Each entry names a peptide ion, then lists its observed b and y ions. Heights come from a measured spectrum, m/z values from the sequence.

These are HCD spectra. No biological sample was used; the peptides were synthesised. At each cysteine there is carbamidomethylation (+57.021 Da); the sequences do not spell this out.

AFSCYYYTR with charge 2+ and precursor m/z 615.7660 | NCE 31
{175.119, 0.09} = y1
{219.113, 0.24} = b2
{276.167, 0.07} = y2
{306.145, 0.05} = b3
{439.230, 0.17} = y3
{463.197, 0.02} = y6++
{506.713, 0.01} = y7++
{580.247, 0.01} = y8++
{602.293, 0.40} = y4
{765.357, 0.54} = y5
{925.387, 0.33} = y6
{1012.419, 1.00} = y7
{1159.488, 0.02} = y8

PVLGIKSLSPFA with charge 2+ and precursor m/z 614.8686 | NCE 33
{197.128, 1.00} = b2
{237.123, 0.18} = y2
{310.213, 0.19} = b3
{334.176, 0.69} = y3
{367.234, 0.22} = b4
{421.208, 0.13} = y4
{448.284, 0.03} = b9++
{480.318, 0.16} = b5
{496.811, 0.30} = b10++
{570.345, 0.04} = b11++
{608.413, 0.05} = b6
{621.324, 0.01} = y6
{695.445, 0.05} = b7
{749.419, 0.11} = y7
{808.529, 0.06} = b8
{862.503, 0.04} = y8
{895.561, 0.42} = b9
{919.525, 0.21} = y9
{1032.609, 0.36} = y10
{1131.677, 0.05} = y11
{1139.682, 0.01} = b11

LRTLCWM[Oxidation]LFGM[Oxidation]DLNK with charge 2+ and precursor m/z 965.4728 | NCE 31
{147.113, 0.48} = y1
{261.156, 1.00} = y2
{374.240, 0.51} = y3
{484.324, 0.21} = b4
{636.302, 0.17} = y5
{693.324, 0.41} = y6
{892.420, 0.24} = b14++
{953.476, 0.18} = y8
{977.470, 0.49} = b7
{1090.554, 0.66} = b8
{1237.622, 0.87} = b9
{1294.644, 0.22} = b10
{1556.706, 0.27} = b12

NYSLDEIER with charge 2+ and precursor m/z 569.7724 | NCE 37
{175.119, 0.35} = y1
{278.114, 0.21} = b2
{304.162, 0.08} = y2
{365.146, 0.05} = b3
{417.246, 0.15} = y3
{546.288, 0.38} = y4
{661.315, 0.43} = y5
{774.399, 0.35} = y6
{861.431, 1.00} = y7
{1024.495, 0.04} = y8

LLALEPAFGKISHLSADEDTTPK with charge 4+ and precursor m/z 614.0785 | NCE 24
{147.113, 0.01} = y1
{227.175, 0.33} = b2
{244.166, 0.03} = y2
{298.213, 0.08} = b3
{411.297, 0.01} = b4
{446.261, 0.03} = y4
{459.934, 0.01} = b13+++
{538.759, 0.01} = y10++
{540.339, 0.01} = b5
{561.288, 0.01} = y5
{582.628, 0.01} = y16+++
{606.307, 0.01} = y17+++
{607.288, 0.01} = y11++
{638.658, 0.37} = y18+++
{650.804, 0.01} = y12++
{681.672, 0.11} = y19+++
{689.398, 0.01} = b13++
{690.330, 0.01} = y6
{707.346, 0.01} = y13++
{719.367, 0.15} = y20+++
{737.383, 0.05} = b21+++
{743.046, 1.00} = y21+++
{771.394, 0.01} = y14++
{780.741, 0.16} = y22+++
{799.905, 0.03} = y15++
{805.357, 0.01} = y7
{873.439, 0.02} = y16++
{876.395, 0.02} = y8
{908.957, 0.01} = y17++
{957.484, 0.21} = y18++
{963.427, 0.05} = y9
{1022.005, 0.03} = y19++
{1076.511, 0.01} = y10
{1078.547, 0.01} = y20++

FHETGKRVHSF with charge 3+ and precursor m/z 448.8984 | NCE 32
{166.086, 0.77} = y1
{253.118, 0.54} = y2
{285.135, 1.00} = b2
{414.177, 0.24} = b3
{466.259, 0.29} = y8++
{530.780, 0.60} = y9++
{546.789, 0.27} = b9++
{590.305, 0.17} = b10++
{599.310, 0.64} = y10++
{830.463, 0.11} = y7
{931.511, 0.20} = y8